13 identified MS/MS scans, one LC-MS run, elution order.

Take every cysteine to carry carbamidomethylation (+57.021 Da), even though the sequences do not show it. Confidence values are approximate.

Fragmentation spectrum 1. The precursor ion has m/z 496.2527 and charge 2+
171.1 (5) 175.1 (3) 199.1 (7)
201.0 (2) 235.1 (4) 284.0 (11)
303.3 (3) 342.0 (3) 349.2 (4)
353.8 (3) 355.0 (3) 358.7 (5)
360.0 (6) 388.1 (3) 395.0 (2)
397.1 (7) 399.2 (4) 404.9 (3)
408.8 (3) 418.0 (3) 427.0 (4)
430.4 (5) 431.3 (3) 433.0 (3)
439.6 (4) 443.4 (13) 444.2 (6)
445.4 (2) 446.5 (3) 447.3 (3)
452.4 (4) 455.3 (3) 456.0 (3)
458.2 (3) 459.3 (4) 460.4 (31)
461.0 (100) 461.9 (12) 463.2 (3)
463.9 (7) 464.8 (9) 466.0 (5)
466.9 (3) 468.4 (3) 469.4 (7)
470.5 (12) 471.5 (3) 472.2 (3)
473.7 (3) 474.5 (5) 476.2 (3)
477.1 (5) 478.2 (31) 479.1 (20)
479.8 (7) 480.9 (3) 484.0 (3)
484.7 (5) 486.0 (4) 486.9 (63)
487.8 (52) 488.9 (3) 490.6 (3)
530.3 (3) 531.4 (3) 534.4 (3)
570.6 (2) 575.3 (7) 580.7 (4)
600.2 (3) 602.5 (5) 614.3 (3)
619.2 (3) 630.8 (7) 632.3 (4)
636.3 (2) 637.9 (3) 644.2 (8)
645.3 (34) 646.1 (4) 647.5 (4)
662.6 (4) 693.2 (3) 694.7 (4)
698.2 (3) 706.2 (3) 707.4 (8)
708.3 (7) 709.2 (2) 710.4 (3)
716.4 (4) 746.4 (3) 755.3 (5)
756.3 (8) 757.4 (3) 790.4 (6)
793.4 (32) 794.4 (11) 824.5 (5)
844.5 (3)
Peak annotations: precursor-H2O^2 486.9, y9 793.4, y9 13C 794.4, y7 575.3, b2 199.1, a2 171.1, b7 632.3, b4-H2O 399.2, y3 303.3, y1 175.1, b7-H2O 614.3
Top candidate: VVSMSGAGAGR
Conf.: 0.99

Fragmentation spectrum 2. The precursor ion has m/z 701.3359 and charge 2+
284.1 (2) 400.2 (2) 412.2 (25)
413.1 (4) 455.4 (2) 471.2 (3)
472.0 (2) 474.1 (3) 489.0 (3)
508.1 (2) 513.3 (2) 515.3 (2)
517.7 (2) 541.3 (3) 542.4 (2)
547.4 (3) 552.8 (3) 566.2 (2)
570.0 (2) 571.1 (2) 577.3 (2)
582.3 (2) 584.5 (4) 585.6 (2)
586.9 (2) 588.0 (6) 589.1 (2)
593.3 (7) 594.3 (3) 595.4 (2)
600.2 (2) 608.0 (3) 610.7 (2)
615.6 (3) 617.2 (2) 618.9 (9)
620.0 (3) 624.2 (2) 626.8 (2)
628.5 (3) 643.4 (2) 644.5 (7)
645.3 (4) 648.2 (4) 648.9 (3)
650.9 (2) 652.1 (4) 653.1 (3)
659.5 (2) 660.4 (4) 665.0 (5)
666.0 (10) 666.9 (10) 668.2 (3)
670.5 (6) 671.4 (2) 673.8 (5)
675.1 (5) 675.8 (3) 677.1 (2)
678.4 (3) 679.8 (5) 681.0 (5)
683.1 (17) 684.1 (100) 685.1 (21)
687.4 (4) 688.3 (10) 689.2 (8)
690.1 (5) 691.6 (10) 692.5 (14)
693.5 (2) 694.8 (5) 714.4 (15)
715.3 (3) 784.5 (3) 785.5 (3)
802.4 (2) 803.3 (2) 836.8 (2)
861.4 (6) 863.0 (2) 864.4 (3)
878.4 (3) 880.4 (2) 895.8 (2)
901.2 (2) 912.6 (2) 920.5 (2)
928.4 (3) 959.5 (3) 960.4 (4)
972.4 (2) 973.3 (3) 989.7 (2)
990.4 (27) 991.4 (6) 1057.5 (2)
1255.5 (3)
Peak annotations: b9 990.4, y4 412.2, b7 714.4, precursor-H2O^2 692.5, y6 688.3, b9 13C 991.4, b8 861.4, y6-H2O 670.5, y4 13C 413.1, b7 13C 715.3, y5 541.3, b9-NH3 973.3, b12 1255.5, b5 471.2, y7-H2O 784.5, b6-H2O 582.3, b4 400.2, b9-H2O 972.4, b6 600.2, y7 802.4
Top candidate: (+42.01)-GTQAAENFEPPAK
Conf.: 0.99

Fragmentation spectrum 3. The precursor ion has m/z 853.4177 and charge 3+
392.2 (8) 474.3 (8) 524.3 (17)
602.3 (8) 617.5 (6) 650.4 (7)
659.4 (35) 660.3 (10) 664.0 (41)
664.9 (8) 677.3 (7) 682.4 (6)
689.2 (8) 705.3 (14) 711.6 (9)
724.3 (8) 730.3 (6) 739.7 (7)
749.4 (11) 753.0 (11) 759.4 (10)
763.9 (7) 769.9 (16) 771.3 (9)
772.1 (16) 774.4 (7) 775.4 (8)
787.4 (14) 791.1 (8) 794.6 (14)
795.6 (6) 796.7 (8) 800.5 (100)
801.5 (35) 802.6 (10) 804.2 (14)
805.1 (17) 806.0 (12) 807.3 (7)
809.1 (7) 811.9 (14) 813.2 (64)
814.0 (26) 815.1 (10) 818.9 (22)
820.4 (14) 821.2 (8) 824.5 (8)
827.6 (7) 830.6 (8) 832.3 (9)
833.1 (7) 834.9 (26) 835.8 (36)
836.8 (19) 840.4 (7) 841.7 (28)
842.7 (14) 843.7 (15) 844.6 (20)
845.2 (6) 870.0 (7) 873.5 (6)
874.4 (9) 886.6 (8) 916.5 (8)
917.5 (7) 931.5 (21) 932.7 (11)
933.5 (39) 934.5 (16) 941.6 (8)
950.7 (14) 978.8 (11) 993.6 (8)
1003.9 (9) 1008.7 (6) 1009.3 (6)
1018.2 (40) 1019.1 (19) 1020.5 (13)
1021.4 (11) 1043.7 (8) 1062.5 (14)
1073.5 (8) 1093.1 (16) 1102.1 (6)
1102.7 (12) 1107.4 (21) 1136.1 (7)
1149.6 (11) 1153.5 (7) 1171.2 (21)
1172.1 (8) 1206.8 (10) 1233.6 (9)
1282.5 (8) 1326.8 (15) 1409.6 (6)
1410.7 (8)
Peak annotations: y19^2 813.2, y23^2 1018.2, b9 933.5, y9 659.4, b26^2 1171.2, y12 931.5, b24^2 1107.4, b5 524.3, b9 13C 934.5, y18^2 769.9, b19^2 950.7, y13 1062.5, y10 787.4, b8 820.4, b14^2 705.3, b10 1020.5, y14 1149.6, b7 749.4, b27^2 1206.8, y9 13C 660.3, y11 874.4, y6 474.3, b9-NH3 916.5, b18^2 886.6, b19-H2O^2 941.6, b8 13C 821.2, y8 602.3, y20^2 870.0, y16^2 677.3, y25^2 1102.1, b14 1409.6
Top candidate: LNQPAPQAISGQGFSMGSQGGAGAGAAK
Conf.: 0.99

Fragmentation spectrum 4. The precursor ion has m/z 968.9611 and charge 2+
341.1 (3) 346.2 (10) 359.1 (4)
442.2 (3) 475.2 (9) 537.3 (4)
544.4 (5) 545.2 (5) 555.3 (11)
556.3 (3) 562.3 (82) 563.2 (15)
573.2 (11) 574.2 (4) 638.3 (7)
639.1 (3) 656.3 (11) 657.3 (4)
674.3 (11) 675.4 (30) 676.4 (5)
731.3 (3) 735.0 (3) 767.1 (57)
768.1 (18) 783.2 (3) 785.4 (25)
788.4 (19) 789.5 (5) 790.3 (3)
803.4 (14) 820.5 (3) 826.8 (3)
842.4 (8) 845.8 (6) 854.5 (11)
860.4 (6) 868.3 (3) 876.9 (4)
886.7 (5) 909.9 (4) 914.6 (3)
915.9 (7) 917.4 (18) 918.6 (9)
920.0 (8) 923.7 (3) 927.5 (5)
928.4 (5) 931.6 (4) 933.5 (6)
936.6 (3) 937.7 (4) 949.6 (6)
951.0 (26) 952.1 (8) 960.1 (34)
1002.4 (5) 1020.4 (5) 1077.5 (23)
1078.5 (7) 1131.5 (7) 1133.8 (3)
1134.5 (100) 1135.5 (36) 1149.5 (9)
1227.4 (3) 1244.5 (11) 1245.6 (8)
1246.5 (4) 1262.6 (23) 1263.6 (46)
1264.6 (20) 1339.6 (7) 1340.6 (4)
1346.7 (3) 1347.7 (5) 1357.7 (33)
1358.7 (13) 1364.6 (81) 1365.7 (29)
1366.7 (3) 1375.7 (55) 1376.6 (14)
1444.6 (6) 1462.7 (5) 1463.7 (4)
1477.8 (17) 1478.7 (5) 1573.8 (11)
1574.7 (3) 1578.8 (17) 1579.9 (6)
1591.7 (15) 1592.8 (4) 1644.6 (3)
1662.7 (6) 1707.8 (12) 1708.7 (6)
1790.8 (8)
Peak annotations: y10 1134.5, y5 562.3, y12 1364.6, b12 1375.7, y11 1263.6, y10 13C 1135.5, precursor-H2O^2 960.1, b12-H2O 1357.7, y6 675.4, y12 13C 1365.7, b7-H2O 785.4, b11 1262.6, y9 1077.5, y11 13C 1264.6, y7 788.4, y8 917.4, y13 1477.8, y14 1578.8, b14 1591.7, y5 13C 563.2, b7 803.4, b12 13C 1376.6, y15 1707.8, b5-H2O 555.3, b14-H2O 1573.8, b6-H2O 656.3, y15^2 854.5, b6 674.3, b11-H2O 1244.5, b5 573.2, y3 346.2, b10 1149.5, y4 475.2, b8-H2O 842.4, b16 1790.8, b10-H2O 1131.5, y9 13C 1078.5, b15 1662.7, b13-H2O 1444.6, y15 13C 1708.7, y14 13C 1579.9, b8 860.4, b9 1020.4, y13 13C 1478.7, b9-H2O 1002.4, y6 13C 676.4, b13 1462.7, y5-H2O 544.4, y7 13C 789.5, b14 13C 1592.8, b13 13C 1463.7, b3 359.1, b5 13C 574.2, b3-H2O 341.1, b4-H2O 442.2
Top candidate: TQETLTEGCELISEAQK
Conf.: 0.99

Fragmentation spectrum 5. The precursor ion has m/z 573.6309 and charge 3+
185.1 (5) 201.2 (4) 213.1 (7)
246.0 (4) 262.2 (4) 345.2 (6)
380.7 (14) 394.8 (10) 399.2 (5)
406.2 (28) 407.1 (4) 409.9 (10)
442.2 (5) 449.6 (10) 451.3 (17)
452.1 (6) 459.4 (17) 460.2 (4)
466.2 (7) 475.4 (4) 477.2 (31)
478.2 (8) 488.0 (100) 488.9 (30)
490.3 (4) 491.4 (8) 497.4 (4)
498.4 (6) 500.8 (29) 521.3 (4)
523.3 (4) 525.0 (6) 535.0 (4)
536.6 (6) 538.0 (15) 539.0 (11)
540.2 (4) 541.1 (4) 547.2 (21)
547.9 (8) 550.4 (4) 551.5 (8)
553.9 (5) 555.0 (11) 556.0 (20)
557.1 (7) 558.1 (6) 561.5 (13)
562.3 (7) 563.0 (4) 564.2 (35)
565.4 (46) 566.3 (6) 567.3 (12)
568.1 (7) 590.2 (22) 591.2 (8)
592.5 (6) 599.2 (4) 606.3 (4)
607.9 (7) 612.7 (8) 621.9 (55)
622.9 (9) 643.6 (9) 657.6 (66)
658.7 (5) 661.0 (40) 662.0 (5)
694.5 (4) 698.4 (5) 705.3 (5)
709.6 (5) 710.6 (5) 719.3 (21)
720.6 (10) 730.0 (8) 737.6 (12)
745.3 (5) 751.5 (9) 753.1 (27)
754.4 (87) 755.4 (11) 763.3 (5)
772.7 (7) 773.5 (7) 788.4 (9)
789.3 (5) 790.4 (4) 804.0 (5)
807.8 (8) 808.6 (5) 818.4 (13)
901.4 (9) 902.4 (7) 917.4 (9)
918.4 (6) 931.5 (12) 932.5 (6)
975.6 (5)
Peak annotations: b12^2 657.6, b11^2 621.9, b10^2 565.4, y10^2 564.2, y4 477.2, b9^2 500.8, y3 406.2, y5 590.2, y6 719.3, b8^2 451.3, y7 818.4, b13^2 737.6, y8 931.5, b7^2 394.8, y7^2 409.9, b7 788.4, b8 901.4, y5 13C 591.2, y8^2 466.2, y8 13C 932.5, y13^2 698.4, b7 13C 789.3, y3 13C 407.1
Top candidate: WHPGNPVLVEIACAR
Conf.: 0.99

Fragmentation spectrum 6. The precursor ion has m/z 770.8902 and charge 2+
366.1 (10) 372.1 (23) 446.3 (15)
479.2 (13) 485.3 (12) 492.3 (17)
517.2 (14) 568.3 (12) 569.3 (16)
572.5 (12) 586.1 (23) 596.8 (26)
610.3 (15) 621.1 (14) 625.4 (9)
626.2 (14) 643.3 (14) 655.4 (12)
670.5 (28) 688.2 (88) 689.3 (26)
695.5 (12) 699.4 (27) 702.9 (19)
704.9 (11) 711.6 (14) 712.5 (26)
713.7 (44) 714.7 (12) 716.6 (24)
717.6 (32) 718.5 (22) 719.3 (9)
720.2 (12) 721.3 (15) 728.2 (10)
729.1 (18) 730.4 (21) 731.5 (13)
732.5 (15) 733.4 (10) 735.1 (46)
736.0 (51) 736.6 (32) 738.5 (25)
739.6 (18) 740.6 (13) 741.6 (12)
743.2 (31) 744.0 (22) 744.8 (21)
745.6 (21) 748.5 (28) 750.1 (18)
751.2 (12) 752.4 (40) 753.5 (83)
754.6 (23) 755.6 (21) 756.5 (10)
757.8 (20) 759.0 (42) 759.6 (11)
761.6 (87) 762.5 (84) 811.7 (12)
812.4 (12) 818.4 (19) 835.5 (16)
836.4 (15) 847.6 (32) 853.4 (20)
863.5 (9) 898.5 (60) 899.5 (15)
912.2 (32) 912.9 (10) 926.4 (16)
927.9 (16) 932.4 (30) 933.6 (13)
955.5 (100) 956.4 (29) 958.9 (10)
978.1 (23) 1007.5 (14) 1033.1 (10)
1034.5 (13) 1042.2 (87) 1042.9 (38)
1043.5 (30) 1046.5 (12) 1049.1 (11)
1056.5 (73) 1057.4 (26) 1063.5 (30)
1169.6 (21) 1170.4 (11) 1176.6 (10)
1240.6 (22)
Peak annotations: y9 955.5, y6 688.2, precursor-H2O^2 761.6, y10 1056.5, y8 898.5, b9-H2O 932.4, y9 13C 956.4, y10 13C 1057.4, y6 13C 689.3, b3 372.1, b5 586.1, y12 1240.6, y11 1169.6, b8 853.4, b5-NH3 569.3, b8-H2O 835.5, y8 13C 899.5, y12^2 621.1, b6 643.3, b6-NH3 626.2, b9-H2O 13C 933.6, b5-H2O 568.3, b4 485.3, y11 13C 1170.4, b6-H2O 625.4
Top candidate: WNALTGPIPDDVSR
Conf.: 0.99

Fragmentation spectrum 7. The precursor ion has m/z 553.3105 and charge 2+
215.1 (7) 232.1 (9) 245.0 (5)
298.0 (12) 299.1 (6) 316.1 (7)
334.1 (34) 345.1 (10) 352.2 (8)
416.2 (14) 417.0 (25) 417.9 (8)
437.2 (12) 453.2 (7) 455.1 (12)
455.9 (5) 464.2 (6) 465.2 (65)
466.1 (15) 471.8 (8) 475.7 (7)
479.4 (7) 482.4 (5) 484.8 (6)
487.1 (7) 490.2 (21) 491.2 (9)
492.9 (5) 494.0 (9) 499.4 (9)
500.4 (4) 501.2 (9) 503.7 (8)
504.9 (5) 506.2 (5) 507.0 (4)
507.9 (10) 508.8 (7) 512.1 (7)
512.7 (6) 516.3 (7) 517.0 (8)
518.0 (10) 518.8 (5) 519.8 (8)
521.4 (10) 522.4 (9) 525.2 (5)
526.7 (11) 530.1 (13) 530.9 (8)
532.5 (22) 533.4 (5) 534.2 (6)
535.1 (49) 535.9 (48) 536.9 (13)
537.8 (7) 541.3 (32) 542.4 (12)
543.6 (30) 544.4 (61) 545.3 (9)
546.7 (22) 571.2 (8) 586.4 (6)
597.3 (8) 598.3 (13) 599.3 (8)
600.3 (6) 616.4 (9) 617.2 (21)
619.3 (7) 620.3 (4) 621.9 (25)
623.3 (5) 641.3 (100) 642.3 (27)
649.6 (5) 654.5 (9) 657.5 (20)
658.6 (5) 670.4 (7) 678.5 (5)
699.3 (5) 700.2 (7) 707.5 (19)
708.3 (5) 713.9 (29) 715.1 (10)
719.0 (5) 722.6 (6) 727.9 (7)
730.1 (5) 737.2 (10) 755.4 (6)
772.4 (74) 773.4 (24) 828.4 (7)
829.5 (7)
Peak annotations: y6 641.3, b7 772.4, b4 465.2, y3 334.1, y6 13C 642.3, b7 13C 773.4, b4 13C 466.1, a4 437.2, b3 352.2, y3-H2O 316.1, y6-H2O 623.3
Top candidate: STYLPPILTT
Conf.: 0.90

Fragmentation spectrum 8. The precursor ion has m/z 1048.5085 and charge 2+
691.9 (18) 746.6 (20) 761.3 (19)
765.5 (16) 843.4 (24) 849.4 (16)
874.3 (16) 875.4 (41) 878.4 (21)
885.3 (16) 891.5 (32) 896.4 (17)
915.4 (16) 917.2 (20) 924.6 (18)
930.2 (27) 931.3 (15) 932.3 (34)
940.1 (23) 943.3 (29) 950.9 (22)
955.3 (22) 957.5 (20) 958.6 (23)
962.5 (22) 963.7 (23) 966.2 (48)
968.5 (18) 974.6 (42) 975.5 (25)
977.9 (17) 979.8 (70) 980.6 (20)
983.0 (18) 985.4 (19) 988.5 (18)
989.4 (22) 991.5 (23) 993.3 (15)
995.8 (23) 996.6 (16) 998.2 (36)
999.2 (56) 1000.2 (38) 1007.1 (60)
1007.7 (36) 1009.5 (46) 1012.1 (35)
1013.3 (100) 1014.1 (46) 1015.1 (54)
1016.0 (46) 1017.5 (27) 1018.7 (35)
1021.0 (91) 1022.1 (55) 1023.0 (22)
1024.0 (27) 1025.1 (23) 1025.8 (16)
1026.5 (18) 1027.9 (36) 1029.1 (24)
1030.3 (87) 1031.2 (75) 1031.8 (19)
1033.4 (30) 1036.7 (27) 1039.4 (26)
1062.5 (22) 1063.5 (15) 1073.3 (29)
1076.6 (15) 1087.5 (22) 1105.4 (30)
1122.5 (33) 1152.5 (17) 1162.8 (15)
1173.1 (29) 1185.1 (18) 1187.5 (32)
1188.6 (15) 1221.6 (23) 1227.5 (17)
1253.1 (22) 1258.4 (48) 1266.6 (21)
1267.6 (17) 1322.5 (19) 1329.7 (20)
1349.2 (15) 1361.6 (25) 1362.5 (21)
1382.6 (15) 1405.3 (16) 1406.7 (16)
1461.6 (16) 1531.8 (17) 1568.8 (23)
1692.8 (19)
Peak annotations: y12 1258.4, y9 974.6, y8 875.4, b11 1122.5, y11 1187.5, y17^2 891.5, b11-NH3 1105.4, precursor-H2O^2 1039.4, y9 13C 975.5, b12 1221.6, y13 1329.7, b16 1692.8, y15 1531.8, b14-NH3 1461.6, y11 13C 1188.6
Top candidate: GQESYSDAANVVEQTIGSIK
Conf.: 0.90

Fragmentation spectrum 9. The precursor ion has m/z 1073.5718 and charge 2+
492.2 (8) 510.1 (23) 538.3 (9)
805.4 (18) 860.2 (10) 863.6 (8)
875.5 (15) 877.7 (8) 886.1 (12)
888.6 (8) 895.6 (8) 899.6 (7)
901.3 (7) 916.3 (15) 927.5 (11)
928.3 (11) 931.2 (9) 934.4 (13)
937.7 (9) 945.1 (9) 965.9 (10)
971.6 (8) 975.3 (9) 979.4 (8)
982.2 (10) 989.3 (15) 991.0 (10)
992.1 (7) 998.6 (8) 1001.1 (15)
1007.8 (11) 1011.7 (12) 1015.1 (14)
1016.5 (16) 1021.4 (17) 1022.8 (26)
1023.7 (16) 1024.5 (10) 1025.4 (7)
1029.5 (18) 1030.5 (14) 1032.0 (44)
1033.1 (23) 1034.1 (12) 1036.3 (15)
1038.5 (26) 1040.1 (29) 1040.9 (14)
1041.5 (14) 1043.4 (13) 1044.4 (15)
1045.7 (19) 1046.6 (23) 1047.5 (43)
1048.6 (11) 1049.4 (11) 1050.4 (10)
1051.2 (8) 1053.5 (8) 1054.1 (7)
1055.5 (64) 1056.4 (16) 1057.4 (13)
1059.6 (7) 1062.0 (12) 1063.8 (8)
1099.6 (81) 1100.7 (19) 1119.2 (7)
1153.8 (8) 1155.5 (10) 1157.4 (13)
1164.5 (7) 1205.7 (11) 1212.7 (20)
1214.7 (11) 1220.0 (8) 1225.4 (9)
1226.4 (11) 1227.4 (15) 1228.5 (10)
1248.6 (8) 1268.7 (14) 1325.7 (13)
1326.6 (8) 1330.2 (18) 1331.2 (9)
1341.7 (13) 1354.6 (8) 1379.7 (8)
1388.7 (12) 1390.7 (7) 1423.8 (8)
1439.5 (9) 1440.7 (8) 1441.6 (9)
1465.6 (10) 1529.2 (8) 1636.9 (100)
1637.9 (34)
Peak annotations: y15 1636.9, y10 1099.6, b10 1047.5, y15 13C 1637.9, b5 510.1, y11 1212.7, y10 13C 1100.7, b8 805.4, b10-H2O 1029.5, y16^2 875.5, b10-H2O 13C 1030.5, b9 934.4, y12 1341.7, b13 1388.7, b10 13C 1048.6, b5-H2O 492.2, y13-NH3 1423.8
Top candidate: SPPDIPVVEIPEDLAVNVSR
Conf.: 0.90

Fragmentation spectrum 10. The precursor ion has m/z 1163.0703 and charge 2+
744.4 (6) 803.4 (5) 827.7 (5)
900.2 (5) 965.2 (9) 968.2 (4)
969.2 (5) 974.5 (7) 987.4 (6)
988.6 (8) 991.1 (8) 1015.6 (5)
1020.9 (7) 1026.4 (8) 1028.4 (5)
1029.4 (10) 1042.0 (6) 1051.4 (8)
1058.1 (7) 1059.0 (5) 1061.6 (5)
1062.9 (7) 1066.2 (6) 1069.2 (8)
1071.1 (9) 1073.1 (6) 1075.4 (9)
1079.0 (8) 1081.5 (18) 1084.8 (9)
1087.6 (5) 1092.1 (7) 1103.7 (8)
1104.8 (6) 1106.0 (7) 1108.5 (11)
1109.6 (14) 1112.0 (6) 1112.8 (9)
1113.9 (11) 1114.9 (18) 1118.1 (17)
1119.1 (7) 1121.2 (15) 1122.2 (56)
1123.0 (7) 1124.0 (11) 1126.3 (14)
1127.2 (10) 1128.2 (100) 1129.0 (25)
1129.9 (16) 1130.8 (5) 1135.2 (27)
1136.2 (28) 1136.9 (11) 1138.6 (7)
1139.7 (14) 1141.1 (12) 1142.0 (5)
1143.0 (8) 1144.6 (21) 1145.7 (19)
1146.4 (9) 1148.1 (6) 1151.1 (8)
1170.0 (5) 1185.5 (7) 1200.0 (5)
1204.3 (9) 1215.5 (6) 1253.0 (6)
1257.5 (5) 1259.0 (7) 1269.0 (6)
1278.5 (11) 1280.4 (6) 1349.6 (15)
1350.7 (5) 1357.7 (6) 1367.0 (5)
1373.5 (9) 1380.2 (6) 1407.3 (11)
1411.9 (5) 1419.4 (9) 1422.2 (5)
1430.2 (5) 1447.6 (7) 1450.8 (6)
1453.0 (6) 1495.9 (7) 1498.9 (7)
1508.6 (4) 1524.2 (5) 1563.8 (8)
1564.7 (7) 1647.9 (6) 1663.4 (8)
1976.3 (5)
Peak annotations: y11 1349.6, y10 1278.5, y19^2 1112.8, y12 1450.8, y8 987.4, y11 13C 1350.7
Top candidate: TDFLDGILTAQYNENDLNLR
Conf.: 0.90

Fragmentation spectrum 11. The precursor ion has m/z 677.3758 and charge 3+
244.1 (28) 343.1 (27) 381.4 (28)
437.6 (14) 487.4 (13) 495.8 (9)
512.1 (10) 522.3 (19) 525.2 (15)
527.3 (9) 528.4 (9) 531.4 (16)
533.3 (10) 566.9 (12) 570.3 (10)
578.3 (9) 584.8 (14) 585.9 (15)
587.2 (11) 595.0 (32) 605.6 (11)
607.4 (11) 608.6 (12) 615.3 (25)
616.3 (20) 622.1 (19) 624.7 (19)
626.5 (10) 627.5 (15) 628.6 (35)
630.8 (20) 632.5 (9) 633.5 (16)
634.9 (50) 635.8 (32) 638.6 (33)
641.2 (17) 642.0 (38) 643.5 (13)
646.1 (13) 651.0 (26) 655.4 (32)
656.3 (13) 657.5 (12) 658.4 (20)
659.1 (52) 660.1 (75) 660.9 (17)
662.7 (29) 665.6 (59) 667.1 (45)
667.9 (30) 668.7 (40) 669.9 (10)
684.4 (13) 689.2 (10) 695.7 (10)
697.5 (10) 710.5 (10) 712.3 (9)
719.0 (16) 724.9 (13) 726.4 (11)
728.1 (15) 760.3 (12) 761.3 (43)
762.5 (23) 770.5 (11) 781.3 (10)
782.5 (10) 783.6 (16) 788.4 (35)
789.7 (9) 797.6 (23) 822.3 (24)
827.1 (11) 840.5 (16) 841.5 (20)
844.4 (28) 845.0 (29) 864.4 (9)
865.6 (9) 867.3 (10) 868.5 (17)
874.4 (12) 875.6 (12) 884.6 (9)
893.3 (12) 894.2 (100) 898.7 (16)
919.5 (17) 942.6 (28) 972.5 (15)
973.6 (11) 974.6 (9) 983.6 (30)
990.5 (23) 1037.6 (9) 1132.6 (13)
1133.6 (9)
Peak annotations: b19^2 894.2, b14-H2O^2 or y7-H2O 665.6, b17^2 788.4, y15^2 662.7, y2 244.1, y3 343.1, b9 990.5, y9 841.5, b8 919.5, y17^2 783.6, y16^2 719.0, b10^2 531.4, b9-H2O 972.5, b11 1132.6, b11^2 566.9, y8 770.5, b9-H2O 13C 973.6, y6 626.5, b11 13C 1133.6
Top candidate: ETAYEILVAAAGASGGLIVPK
Conf.: 0.90

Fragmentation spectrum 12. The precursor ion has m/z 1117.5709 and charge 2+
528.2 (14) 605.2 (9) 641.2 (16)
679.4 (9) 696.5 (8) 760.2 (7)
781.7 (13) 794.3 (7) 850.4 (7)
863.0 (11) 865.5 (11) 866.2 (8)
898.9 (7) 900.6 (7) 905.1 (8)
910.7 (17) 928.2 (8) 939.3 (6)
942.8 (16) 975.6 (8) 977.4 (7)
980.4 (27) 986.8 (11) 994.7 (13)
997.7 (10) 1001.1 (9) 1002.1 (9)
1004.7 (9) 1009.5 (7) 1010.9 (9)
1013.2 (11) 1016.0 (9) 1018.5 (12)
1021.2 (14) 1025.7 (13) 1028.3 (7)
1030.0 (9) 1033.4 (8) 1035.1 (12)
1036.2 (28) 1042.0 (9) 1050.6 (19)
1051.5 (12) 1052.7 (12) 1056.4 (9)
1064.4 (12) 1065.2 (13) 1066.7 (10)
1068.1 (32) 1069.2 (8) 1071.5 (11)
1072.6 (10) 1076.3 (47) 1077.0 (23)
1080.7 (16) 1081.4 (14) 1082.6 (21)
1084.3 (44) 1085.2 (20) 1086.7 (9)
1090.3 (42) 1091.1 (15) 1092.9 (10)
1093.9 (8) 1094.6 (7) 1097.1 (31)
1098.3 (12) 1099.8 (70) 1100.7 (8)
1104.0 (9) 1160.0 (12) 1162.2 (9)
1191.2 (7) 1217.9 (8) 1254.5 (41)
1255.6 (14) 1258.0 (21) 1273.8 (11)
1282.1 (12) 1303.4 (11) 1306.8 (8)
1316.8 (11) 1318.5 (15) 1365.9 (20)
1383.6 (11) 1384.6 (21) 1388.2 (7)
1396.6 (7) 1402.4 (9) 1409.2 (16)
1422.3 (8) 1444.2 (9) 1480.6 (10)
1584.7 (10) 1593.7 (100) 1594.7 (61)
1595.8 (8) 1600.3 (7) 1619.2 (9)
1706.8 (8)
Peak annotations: y12 1593.7, y12 13C 1594.7, y9 1254.5, b9 980.4, b6 641.2, y9 13C 1255.6, b5 528.2, y6 865.5, y10 1383.6, y5 679.4, y13 1706.8, y7-NH3 977.4
Top candidate: ILDADLPLEPYEWYLDLR
Conf.: 0.90

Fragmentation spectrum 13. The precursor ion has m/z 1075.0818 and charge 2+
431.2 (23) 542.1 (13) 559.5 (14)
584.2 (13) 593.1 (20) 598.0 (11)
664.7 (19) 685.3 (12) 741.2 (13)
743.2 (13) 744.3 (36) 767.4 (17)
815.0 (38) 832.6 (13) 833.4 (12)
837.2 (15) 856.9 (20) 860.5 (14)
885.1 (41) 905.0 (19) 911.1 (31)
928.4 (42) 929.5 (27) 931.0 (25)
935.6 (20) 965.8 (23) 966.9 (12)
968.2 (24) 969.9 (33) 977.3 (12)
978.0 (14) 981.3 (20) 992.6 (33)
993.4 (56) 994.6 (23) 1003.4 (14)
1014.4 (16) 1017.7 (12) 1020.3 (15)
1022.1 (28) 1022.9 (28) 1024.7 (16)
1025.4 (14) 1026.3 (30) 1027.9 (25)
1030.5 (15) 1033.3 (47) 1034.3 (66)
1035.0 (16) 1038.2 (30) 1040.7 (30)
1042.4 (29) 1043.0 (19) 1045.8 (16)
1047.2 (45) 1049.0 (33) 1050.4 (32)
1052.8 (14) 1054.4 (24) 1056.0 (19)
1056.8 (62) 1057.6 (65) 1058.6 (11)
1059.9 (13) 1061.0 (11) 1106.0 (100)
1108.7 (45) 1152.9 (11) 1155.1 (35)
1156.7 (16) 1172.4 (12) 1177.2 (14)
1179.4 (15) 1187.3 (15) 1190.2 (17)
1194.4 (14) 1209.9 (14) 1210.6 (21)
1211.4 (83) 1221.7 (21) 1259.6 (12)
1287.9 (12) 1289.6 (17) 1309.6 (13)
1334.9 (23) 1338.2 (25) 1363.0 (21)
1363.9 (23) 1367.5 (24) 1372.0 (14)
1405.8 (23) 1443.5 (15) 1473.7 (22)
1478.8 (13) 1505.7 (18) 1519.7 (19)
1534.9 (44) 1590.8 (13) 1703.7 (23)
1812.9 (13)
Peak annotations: y10 1108.7, y14 1534.9, b9 928.4, b7 744.3, b9 13C 929.5, y18^2 931.0, y13 1405.8, b4 431.2, y12 1334.9, y11 1221.7, b14 1519.7, y7 767.4, b15 1590.8
Top candidate: (+42.01)-MDAAALEALILDLHAIEAVK
Conf.: 0.98

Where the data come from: The protease here was trypsin. Tandem mass spectra were obtained by CID. Fragment m/z values are accurate only to about 0.5.